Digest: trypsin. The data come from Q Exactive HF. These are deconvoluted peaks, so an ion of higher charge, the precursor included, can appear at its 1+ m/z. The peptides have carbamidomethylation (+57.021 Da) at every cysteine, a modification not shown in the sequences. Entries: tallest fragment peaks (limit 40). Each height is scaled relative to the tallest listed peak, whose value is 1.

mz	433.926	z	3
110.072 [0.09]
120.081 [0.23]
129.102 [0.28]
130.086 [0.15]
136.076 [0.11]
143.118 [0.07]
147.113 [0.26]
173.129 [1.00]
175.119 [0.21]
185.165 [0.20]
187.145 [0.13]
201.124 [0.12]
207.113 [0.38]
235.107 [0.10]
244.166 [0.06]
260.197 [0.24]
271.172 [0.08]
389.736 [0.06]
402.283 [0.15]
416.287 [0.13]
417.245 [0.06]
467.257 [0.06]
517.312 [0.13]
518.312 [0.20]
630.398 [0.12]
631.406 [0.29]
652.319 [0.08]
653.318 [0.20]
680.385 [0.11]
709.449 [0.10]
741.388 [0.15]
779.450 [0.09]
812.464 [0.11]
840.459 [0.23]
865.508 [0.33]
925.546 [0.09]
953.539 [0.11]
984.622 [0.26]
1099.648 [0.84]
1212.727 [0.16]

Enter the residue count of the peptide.
Its length is 12 residues.

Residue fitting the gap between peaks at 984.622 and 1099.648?
A residue mass of 115.027, that of aspartate (D), matches the observed gap of 115.026.

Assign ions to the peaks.
m/z 147.113: y1 +K
m/z 260.197: y2 +L
m/z 416.287: y4 +GV
m/z 984.622: y9
m/z 1099.648: y10 +D
m/z 1212.727: y11 +L
m/z 201.124: b2 +SL
m/z 129.102: y1-H2O
m/z 130.086: y1-NH3
m/z 173.129: a2

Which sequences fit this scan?
SLDRPTTLGVLK (99%)